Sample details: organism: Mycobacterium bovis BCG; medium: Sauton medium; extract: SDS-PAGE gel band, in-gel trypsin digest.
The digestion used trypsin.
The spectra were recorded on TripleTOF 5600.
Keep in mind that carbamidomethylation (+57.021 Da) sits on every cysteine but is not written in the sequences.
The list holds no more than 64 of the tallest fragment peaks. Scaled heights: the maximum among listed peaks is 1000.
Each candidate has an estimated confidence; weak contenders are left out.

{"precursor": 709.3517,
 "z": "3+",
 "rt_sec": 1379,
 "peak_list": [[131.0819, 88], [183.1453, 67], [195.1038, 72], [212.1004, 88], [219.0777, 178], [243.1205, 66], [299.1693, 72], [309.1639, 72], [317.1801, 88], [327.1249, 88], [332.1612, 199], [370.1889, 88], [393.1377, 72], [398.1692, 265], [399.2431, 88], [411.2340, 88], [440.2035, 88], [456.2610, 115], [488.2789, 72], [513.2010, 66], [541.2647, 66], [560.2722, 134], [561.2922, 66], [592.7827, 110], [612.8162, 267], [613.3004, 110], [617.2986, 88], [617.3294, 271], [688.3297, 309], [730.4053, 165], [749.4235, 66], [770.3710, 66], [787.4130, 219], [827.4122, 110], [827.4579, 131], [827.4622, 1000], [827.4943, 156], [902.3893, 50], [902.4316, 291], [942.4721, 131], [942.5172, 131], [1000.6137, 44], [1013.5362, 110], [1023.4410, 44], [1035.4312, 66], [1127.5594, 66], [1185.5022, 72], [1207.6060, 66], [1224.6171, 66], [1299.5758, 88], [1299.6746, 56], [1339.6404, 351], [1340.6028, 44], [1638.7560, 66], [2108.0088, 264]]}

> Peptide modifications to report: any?
Yes. What should be reported: oxidation on M2.

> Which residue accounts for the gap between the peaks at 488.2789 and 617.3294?
The peaks are 129.0505 apart, matching glutamate (E) with residue mass 129.0426.

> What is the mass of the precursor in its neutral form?
Neutral mass: 2125.033 Da; formula: (m/z − 1.00728) × 3.

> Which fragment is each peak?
[(488.2789, "y4"), (617.3294, "y5 +E"), (309.1639, "y5++"), (730.4053, "y6 +I"), (827.4622, "y7 +P"), (942.4721, "y8 +D"), (1013.5362, "y9 +A"), (1127.5594, "y10 +N"), (1224.6171, "y11 +P"), (612.8162, "y11++"), (1339.6404, "y12 +D"), (219.0777, "b2 +AM[+15.9949]"), (332.1612, "b3 +I"), (560.2722, "b5 +LD"), (617.2986, "b6 +G"), (688.3297, "b7 +A"), (787.4130, "b8 +V"), (902.4316, "b9 +D"), (1299.5758, "b13"), (1638.7560, "b16 +PIE"), (1207.6060, "y11-NH3"), (212.1004, "int. PN")]

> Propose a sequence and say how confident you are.
1. AM[+15.9949]ILDGAVDPNADPIEAELR (99%)

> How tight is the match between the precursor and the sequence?
The expected m/z is 709.3527, making the error -1.3 ppm.